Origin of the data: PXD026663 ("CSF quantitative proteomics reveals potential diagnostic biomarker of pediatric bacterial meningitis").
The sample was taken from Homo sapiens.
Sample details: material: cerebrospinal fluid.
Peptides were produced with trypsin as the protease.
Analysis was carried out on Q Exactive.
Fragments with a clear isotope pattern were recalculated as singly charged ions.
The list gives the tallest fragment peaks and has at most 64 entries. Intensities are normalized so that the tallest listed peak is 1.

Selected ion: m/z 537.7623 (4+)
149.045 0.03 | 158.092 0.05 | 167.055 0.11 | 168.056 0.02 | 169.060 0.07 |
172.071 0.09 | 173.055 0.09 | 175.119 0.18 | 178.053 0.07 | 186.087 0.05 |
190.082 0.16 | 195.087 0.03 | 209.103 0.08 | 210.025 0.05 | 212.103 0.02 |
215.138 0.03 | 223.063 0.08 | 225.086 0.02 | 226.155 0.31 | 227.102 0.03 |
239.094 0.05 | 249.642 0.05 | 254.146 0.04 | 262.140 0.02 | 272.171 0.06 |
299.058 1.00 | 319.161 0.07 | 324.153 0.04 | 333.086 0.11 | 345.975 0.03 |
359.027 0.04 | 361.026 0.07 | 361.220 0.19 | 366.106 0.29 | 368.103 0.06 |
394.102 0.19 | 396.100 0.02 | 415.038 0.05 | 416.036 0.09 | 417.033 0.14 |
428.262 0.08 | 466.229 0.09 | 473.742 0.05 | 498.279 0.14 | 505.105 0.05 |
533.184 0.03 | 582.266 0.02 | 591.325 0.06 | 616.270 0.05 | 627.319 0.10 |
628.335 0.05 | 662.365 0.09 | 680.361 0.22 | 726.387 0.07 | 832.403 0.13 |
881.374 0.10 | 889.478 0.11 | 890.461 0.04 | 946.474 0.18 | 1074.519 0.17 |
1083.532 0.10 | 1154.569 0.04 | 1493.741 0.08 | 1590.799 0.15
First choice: DGC[Carbamidomethyl]PKPPEIAHGYVEHSVR (confident)
Modified residues: carbamidomethylation on C3
Molecular formula: C93H142N28O29S
Calculated monoisotopic mass: 2147.0218 Da
Precursor error: -0.8 ppm
Explained intensity: 30%
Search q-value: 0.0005
From protein: Haptoglobin (HP, P00738)
Neutral mass: 2147.020 Da
Specificity: one end was not made by the enzyme
Assigned peaks:
149.045 0.03 ? | 158.092 0.05 y1-NH3 | 167.055 0.11 ? | 168.056 0.02 ? | 169.060 0.07 ? |
172.071 0.09 ? | 173.055 0.09 b2 | 175.119 0.18 y1 | 178.053 0.07 ? | 186.087 0.05 ? |
190.082 0.16 ? | 195.087 0.03 ? | 209.103 0.08 ? | 210.025 0.05 ? | 212.103 0.02 ? |
215.138 0.03 ? | 223.063 0.08 ? | 225.086 0.02 ? | 226.155 0.31 ? | 227.102 0.03 ? |
239.094 0.05 ? | 249.642 0.05 y4²⁺ | 254.146 0.04 ? | 262.140 0.02 ? | 272.171 0.06 ? |
299.058 1.00 ? | 319.161 0.07 ? | 324.153 0.04 internal PPE | 333.086 0.11 b3 | 345.975 0.03 ? |
359.027 0.04 ? | 361.026 0.07 ? | 361.220 0.19 y3 | 366.106 0.29 ? | 368.103 0.06 ? |
394.102 0.19 ? | 396.100 0.02 ? | 415.038 0.05 ? | 416.036 0.09 ? | 417.033 0.14 ? |
428.262 0.08 ? | 466.229 0.09 ? | 473.742 0.05 y8²⁺ | 498.279 0.14 y4 | 505.105 0.05 ? |
533.184 0.03 ? | 582.266 0.02 ? | 591.325 0.06 ? | 616.270 0.05 ? | 627.319 0.10 y5 |
628.335 0.05 ? | 662.365 0.09 ? | 680.361 0.22 ? | 726.387 0.07 y6 | 832.403 0.13 ? |
881.374 0.10 b8 | 889.478 0.11 ? | 890.461 0.04 ? | 946.474 0.18 y8 | 1074.519 0.17 precursor²⁺ |
1083.532 0.10 y9 | 1154.569 0.04 y10 | 1493.741 0.08 y13 | 1590.799 0.15 y14